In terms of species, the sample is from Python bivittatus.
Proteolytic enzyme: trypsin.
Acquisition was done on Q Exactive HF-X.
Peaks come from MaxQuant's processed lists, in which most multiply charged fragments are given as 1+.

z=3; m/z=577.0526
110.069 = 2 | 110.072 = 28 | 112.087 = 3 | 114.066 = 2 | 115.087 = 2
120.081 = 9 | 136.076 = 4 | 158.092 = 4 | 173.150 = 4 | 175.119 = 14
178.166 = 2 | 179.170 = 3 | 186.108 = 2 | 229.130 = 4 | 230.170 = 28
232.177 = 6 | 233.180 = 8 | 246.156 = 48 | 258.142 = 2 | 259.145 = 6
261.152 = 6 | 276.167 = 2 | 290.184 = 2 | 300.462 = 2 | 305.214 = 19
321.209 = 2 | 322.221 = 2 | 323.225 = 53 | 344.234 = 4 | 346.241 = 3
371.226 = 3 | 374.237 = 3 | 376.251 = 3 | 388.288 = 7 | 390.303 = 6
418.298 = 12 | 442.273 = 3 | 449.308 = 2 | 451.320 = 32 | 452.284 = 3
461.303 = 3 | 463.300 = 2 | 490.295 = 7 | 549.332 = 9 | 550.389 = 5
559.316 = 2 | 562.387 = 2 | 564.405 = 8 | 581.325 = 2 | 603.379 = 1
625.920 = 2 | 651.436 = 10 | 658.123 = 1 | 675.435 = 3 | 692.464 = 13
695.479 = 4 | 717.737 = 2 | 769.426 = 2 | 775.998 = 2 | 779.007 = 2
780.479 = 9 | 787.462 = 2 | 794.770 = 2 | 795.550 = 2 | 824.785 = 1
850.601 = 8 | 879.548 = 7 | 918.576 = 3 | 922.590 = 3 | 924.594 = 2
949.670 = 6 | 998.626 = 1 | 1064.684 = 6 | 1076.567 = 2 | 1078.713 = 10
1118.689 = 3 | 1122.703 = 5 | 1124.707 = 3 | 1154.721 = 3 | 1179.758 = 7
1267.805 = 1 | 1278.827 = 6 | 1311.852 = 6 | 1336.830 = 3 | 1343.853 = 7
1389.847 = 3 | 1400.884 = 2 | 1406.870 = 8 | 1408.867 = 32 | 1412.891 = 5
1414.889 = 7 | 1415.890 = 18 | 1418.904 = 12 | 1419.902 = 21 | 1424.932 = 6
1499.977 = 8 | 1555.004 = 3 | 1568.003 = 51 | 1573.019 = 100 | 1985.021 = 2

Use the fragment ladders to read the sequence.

The precursor's neutral mass is 1728.136 Da, given m/z 577.0526 and charge 3+.

Take water plus a proton (19.018) as the start and read the y series from the C-terminus:
y1 451.320: +432.302 = K(+304.21)
y2 550.389: +99.069 = V
y3 651.436: +101.047 = T
y4 780.479: +129.043 = E
y5 879.548: +99.069 = V
y6 1311.852: +432.304 = K(+304.21)
Final y -> MH+: 417.29 = L/I with the terminal +304.21

b series, read from the N-terminus, beginning at a proton (1.007):
b1 418.298: +417.291 = L/I with the terminal +304.21
b2 850.601: +432.303 = K(+304.21)
b3 949.670: +99.069 = V
b4 1078.713: +129.043 = E
b5 1179.758: +101.045 = T
b6 1278.827: +99.069 = V
What remains between the final b ion and the whole peptide (MH+, less water)? 432.31 = K(+304.21)

[+304.2071]-LK[+304.2071]VETVK[+304.2071] matches; calculated mass 1728.133 Da. Note that the steps do not separate L from I.

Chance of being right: 99%
Assignments: 451.320 (y1+), 550.389 (y2+), 651.436 (y3+), 780.479 (y4+), 879.548 (y5+), 1311.852 (y6+), 418.298 (b1+), 850.601 (b2+), 949.670 (b3+), 1078.713 (b4+), 1179.758 (b5+), 1278.827 (b6+), 390.303 (a1+), 305.214 (cleaved tag)